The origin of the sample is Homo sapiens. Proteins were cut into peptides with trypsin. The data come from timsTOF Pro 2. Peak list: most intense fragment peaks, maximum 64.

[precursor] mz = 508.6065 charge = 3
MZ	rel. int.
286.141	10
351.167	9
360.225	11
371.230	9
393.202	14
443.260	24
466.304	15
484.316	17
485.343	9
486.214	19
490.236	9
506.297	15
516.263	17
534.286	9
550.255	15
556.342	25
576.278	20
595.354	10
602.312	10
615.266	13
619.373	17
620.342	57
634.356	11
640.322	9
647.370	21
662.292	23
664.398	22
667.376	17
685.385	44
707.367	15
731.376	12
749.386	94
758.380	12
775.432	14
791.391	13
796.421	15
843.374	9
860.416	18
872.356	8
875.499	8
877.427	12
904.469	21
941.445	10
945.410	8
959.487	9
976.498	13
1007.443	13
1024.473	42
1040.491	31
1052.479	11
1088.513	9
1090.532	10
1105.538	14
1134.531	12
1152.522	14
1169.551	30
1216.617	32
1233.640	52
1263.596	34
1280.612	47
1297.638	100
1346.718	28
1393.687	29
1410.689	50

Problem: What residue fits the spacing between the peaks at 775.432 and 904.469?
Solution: The peaks are 129.037 apart, matching glutamate (E) with residue mass 129.043.

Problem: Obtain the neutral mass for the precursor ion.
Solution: It is 1522.798 Da, since (m/z − 1.00728) × 3 gives that value.

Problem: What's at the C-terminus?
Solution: Residue: lysine (K).

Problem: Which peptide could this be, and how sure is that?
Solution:
* LLKEYQELM[+15.9949]NVK (secure, 99%)

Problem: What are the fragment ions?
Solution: 360.225 -> y3 | 620.342 -> y5 | 749.386 -> y6 | 1040.491 -> y8 | 1169.551 -> y9 | 1297.638 -> y10 | 484.316 -> b4 | 647.370 -> b5 | 775.432 -> b6 | 904.469 -> b7 | 443.260 -> y4-CH4SO | 490.236 -> y4-NH3 | 556.342 -> y5-CH4SO | 685.385 -> y6-CH4SO | 731.376 -> y6-H2O | 860.416 -> y7-NH3 | 1152.522 -> y9-NH3 | 576.278 -> y9-H2O²⁺ | 1233.640 -> y10-CH4SO | 1280.612 -> y10-NH3 | 640.322 -> y10-H2O²⁺ | 1393.687 -> y11-NH3 | 466.304 -> b4-H2O | 371.230 -> internal LKE

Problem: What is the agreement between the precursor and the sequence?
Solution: The m/z calculates to 508.6094, so the error is -5.8 ppm.

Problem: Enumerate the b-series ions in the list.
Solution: b4, b5, b6 and b7.